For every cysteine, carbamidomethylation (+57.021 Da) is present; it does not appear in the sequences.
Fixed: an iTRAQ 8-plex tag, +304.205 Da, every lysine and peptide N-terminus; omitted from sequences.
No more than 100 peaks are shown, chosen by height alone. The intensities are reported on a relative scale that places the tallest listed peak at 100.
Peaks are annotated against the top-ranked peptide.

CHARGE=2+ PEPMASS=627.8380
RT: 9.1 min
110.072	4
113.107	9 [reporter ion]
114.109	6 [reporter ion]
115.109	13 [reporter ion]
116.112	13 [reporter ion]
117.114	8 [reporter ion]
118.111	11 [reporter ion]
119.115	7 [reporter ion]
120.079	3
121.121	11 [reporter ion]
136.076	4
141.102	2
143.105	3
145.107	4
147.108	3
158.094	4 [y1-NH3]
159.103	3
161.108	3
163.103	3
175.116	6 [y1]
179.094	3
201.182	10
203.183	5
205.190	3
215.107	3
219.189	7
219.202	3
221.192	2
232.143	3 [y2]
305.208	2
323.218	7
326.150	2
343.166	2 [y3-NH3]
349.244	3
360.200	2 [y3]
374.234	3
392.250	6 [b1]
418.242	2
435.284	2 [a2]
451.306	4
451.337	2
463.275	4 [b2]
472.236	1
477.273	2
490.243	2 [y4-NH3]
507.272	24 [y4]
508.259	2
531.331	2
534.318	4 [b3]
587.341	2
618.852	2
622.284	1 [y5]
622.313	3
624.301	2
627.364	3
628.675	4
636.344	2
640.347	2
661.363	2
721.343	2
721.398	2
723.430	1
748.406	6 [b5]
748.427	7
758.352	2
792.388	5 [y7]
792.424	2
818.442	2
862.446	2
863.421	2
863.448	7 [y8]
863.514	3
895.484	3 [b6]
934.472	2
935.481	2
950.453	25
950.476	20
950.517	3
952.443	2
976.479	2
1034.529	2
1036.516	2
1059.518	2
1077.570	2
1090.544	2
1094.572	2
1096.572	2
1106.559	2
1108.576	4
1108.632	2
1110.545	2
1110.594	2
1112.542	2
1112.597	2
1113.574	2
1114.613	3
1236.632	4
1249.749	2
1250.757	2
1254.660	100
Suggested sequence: SAAVDFQGR
Match probability: 0.99
Precursor mass error: -4.5 ppm
Matched intensity: 31%
Backbone bonds with an ion: 8 of 8
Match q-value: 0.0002
Precursor neutral mass: 1253.661 Da
Order not fixed by the main ion series: none

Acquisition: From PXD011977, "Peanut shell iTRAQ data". The sample was sourced from Arachis hypogaea. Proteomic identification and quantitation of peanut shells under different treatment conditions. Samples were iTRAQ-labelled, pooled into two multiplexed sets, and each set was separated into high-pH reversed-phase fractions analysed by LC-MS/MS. Conditions of this sample: run type: fraction series; material: shell; extract: high-pH reversed-phase peptide fraction; itraq channels: mixed treatment conditions. Protease: trypsin. Analysis was carried out on TripleTOF 5600.